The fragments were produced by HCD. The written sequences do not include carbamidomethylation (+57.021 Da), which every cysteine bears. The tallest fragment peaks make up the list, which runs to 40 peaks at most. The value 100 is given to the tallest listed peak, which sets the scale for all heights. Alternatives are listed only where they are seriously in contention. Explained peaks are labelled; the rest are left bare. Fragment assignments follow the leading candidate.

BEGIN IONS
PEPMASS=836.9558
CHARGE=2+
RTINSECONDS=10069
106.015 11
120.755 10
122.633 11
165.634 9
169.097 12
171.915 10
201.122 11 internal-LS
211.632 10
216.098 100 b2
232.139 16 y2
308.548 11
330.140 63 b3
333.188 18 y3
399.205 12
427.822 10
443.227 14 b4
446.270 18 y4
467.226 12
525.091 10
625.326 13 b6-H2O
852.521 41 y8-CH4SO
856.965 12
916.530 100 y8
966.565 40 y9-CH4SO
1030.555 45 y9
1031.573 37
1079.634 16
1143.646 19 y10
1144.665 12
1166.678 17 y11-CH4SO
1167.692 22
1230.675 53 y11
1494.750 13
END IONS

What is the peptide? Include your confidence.
SQNLSINPM(ox)LLLTGR [0.99]

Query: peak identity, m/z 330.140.
The peak at m/z 330.140 is assigned to b3, which represents the first 3 residues (SQN), charge 1+.

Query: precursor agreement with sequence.
Referenced to the computed m/z of 836.9562, the error is -0.4 ppm.